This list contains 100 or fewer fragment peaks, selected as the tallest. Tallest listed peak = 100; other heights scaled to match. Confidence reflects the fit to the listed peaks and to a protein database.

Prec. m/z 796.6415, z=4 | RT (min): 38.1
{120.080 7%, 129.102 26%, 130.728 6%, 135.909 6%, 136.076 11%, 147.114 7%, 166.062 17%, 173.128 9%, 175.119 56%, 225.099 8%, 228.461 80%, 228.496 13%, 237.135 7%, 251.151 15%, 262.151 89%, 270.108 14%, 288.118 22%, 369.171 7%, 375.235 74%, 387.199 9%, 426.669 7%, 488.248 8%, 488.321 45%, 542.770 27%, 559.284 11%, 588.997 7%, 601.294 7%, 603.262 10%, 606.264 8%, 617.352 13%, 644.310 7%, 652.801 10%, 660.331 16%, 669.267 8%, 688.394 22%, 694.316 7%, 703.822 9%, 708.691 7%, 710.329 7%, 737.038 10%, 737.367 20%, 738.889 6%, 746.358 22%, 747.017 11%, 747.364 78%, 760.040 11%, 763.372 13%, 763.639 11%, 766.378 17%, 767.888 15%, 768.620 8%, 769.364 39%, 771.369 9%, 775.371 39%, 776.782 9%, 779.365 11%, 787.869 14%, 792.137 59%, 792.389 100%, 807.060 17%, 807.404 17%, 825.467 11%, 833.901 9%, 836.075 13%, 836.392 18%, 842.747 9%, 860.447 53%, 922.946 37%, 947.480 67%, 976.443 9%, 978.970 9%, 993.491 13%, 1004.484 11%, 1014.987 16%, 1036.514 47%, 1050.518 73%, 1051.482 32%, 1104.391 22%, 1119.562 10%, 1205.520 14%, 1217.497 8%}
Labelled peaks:
* 136.076 = immonium Y
* 175.119 = y1
* 225.099 = int HS
* 270.108 = int SEA-H2O
* 288.118 = int SEA
* 387.199 = y3
* 488.248 = y4
* 542.770 = y10^2
* 559.284 = y5
* 660.331 = y6
* 710.329 = b13^2
* 746.358 = b22^3
* 747.364 = y7
* 767.888 = y30^4
* 775.371 = b23^3
* 792.137 = prec-H2O^4
* 792.389 = prec-NH3^4
* 860.447 = y8
* 922.946 = b18^2
* 947.480 = y9
* 1014.987 = b20^2
* 1050.518 = b21^2
Best hit: DGSEAYRPGTTQRVPAASPSAHSISTATPDR
Reliability: probable
Modified residues: none
Calculated monoisotopic mass: 3182.5341 Da
Error: +0.9 ppm
Explained intensity: 43%
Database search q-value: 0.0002
Taxon: Homo sapiens
Observed mass: 3182.537 Da

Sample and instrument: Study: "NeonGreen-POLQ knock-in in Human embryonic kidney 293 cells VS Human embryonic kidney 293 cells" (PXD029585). Species: Homo sapiens. Digestion protease: trypsin. Run on Orbitrap Exploris 480, fragmented with HCD.